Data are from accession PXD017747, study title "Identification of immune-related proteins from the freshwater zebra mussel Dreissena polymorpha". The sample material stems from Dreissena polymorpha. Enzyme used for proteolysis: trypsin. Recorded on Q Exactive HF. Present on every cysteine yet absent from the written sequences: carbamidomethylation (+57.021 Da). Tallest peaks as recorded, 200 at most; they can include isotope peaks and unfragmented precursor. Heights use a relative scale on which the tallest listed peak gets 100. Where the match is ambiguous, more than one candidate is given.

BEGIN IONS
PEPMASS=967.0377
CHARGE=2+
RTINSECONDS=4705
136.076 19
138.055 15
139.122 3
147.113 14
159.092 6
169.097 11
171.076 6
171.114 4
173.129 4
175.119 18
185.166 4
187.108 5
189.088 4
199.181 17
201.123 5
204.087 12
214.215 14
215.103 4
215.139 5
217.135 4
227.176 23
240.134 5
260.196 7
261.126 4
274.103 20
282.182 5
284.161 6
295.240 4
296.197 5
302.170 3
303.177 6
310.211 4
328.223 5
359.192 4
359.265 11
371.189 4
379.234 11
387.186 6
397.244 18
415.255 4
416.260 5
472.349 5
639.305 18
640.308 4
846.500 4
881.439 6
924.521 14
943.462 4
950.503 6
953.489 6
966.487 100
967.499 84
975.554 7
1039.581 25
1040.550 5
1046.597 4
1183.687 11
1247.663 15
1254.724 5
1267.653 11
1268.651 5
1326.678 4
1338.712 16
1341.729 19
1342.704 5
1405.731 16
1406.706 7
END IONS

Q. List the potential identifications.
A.
  LLTSLSASNAENM[+15.9949]LLVLK, 99%

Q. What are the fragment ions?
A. 227.18 b2, 1341.73 y13-CH4SO, 397.24 b4-H2O, 199.18 a2, 1405.73 y13, 1247.66 y11, 147.11 y1, 359.27 y3, 260.20 y2, 975.55 y8, 284.16 int LTS-H2O, 472.35 y4, 328.22 b3, 415.26 b4, 1046.60 y9, 310.21 b3-H2O, 359.19 int SLSA, 302.17 int LTS